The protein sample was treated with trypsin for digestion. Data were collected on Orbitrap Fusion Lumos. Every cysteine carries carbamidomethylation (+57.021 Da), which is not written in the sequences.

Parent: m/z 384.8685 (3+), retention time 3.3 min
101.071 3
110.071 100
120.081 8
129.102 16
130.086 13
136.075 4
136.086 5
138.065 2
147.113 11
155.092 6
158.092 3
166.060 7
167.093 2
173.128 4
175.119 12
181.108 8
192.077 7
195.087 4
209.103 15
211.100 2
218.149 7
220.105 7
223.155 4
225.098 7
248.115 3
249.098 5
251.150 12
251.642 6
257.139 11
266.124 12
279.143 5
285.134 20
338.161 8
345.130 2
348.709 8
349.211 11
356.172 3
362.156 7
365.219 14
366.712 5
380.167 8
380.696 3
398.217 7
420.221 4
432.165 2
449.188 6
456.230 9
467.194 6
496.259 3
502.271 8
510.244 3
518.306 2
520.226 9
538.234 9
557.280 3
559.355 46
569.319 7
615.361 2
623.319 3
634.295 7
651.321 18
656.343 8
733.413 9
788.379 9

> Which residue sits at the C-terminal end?
K, lysine.

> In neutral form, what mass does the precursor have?
Mass (neutral) 1151.584 Da, computed as (m/z − 1.00728) × 3.

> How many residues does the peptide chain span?
Peptide length = 10 residues.

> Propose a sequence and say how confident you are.
#1 HQNSALHFAK 0.99

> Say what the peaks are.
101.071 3 imm. Q
110.071 100 imm. H
120.081 8 imm. F
129.102 16 y_1-H2O
130.086 13 y_1-NH3
136.075 4 unassigned
136.086 5 unassigned
138.065 2 unassigned
147.113 11 y_1
155.092 6 unassigned
158.092 3 unassigned
166.060 7 unassigned
167.093 2 unassigned
173.128 4 unassigned
175.119 12 unassigned
181.108 8 unassigned
192.077 7 unassigned
195.087 4 unassigned
209.103 15 unassigned
211.100 2 unassigned
218.149 7 y_2
220.105 7 unassigned
223.155 4 int(LH-CO)
225.098 7 b_4-H2O++
248.115 3 b_2-H2O
249.098 5 b_2-NH3
251.150 12 int(LH)
251.642 6 y_4++
257.139 11 int(HF-CO)
266.124 12 b_2
279.143 5 unassigned
285.134 20 int(HF)
338.161 8 unassigned
345.130 2 unassigned
348.709 8 unassigned
349.211 11 unassigned
356.172 3 int(HFA)
362.156 7 b_3-H2O
365.219 14 y_3
366.712 5 unassigned
380.167 8 b_3
380.696 3 unassigned
398.217 7 int(LHF)
420.221 4 unassigned
432.165 2 unassigned
449.188 6 b_4-H2O
456.230 9 unassigned
467.194 6 b_4
496.259 3 unassigned
502.271 8 y_4
510.244 3 a_5
518.306 2 unassigned
520.226 9 b_5-H2O
538.234 9 b_5
557.280 3 unassigned
559.355 46 unassigned
569.319 7 unassigned
615.361 2 y_5
623.319 3 unassigned
634.295 7 b_6-NH3
651.321 18 b_6
656.343 8 unassigned
733.413 9 unassigned
788.379 9 b_7